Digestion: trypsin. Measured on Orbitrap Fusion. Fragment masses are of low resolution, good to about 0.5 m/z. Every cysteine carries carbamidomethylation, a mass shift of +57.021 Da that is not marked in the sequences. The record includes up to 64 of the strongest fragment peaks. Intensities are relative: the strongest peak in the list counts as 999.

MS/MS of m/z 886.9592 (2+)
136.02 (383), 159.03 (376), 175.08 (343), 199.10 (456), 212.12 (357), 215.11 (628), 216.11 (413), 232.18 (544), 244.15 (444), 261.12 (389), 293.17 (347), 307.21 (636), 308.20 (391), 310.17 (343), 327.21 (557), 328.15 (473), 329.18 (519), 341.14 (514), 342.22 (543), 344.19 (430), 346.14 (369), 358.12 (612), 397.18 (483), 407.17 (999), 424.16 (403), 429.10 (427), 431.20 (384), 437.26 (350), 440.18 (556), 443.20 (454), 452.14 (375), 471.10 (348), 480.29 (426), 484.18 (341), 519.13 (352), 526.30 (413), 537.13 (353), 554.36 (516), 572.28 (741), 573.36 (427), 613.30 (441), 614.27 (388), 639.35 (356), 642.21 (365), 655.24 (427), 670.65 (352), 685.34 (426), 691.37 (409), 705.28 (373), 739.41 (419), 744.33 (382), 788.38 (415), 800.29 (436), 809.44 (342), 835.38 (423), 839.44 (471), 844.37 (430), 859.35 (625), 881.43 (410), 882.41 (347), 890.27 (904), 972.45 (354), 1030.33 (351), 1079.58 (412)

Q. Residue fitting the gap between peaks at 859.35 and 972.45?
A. A gap of 113.10 fits leucine or isoleucine (L/I), residue mass 113.08.

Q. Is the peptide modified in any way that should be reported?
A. No, there is none to report.

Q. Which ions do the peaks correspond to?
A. immonium Y 136.02, b2 215.11, y2 310.17, b3 344.19, y3 407.17, b5-18 526.30, y4 554.36, y6 788.38, y7 859.35, y8 972.45

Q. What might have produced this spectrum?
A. TLELSQELASFFPYK
Probability: 99%

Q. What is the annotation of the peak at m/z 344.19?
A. Peak at m/z 344.19, assigned b3: the first 3 residues (TLE), charge 1+.